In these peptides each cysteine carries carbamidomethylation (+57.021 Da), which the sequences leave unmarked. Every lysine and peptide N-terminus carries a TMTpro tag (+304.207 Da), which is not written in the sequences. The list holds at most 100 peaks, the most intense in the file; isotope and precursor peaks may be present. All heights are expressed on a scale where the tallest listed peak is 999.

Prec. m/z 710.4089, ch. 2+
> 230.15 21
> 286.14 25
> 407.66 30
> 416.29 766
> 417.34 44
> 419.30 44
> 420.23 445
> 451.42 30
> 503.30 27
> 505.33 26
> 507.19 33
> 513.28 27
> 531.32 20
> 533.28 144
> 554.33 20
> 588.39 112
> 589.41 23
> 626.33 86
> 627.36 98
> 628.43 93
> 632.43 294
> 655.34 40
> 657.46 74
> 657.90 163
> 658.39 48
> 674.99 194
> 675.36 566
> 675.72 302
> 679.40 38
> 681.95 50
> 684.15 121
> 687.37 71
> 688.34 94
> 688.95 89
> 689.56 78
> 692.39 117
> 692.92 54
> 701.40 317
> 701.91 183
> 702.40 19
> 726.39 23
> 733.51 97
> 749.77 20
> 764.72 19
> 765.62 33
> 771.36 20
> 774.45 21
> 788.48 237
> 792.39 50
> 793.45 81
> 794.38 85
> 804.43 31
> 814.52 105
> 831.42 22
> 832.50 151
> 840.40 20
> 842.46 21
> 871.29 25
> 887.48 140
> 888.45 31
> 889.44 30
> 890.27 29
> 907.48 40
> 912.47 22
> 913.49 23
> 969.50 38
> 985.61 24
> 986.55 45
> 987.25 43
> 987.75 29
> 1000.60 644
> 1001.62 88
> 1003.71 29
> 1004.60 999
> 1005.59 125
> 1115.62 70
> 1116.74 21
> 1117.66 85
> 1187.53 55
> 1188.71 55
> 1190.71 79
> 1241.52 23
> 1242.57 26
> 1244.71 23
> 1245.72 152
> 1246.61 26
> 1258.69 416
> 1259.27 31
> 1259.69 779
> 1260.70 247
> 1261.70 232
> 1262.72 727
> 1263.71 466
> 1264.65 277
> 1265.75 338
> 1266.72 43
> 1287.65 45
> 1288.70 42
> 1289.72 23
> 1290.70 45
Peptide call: DLVTVGDLQR
Confidence: near certain, 99%
PTMs: only the fixed ones
Calculated mass: 1418.8054 Da
Mass error: -1.5 ppm
Bonds covered: 9 of 9
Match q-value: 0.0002
Source protein: Carrier domain-containing protein (KY5_4560c, A0A291QDB8)
Organism: Streptomyces formicae
Precursor neutral mass: 1418.803 Da
Order not fixed by the main ion series: none
Peaks accounted for: 416.29 [y3], 417.34 [y3 M+1], 420.23 [b1], 505.33 [a2], 513.28 [y4-H2O], 531.32 [y4], 533.28 [b2], 588.39 [y5], 589.41 [y5 M+1], 632.43 [b3], 687.37 [y6], 701.40 [parent-H2O^2], 733.51 [b4], 771.36 [y7-NH3], 788.48 [y7], 814.52 [b5-H2O], 832.50 [b5], 887.48 [y8], 888.45 [y8 M+1], 986.55 [b7-H2O], 1000.60 [y9], 1001.62 [y9 M+1], 1004.60 [b7], 1005.59 [b7 M+1], 1117.66 [b8], 1245.72 [b9], 1246.61 [b9 M+1]

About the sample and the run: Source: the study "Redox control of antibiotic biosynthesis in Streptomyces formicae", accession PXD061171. The sample was sourced from Streptomyces formicae. Conditions of this sample: material: whole-cell biomass; medium: SFM agar; time: 5 days growth. The enzyme used for digestion was trypsin. Spectra from Orbitrap Eclipse, fragmentation method CID. Fragment m/z values are accurate only to about 0.5.